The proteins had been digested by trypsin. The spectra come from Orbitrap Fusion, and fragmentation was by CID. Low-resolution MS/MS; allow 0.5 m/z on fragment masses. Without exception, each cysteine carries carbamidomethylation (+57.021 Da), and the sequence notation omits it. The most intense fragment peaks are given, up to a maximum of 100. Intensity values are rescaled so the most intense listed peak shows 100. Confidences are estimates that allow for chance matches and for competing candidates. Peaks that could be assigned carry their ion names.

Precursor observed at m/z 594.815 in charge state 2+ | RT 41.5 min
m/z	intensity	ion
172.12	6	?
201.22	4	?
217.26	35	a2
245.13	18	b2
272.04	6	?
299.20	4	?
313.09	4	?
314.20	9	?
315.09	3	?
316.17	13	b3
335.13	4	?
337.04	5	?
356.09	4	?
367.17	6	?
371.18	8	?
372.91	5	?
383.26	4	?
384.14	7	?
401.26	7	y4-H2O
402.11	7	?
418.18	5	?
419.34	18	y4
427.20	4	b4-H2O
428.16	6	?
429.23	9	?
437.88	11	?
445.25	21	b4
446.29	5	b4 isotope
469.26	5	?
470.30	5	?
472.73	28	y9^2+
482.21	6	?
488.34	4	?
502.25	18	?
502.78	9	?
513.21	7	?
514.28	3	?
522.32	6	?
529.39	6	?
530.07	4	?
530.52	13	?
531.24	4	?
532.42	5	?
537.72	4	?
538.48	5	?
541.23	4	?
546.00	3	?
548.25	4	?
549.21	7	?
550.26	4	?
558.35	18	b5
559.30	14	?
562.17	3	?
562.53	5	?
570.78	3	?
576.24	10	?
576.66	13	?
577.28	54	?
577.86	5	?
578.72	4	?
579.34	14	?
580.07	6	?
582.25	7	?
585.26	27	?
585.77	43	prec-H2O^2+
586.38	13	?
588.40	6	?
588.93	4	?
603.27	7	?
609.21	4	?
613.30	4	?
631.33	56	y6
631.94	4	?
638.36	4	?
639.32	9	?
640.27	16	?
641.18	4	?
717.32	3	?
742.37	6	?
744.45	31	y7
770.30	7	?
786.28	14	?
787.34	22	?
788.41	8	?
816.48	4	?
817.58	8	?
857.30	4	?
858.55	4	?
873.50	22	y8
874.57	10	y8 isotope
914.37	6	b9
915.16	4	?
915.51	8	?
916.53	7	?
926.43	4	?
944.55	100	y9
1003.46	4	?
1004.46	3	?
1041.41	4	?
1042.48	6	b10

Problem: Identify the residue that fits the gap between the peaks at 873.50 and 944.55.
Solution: The gap is 71.05, which matches alanine (A), residue mass 71.04.

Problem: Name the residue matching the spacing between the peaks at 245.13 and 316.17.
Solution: Spacing 71.04 -> alanine (A), residue mass 71.04.

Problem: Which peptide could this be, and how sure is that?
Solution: MIAELPDGSKK
Reliability: almost certain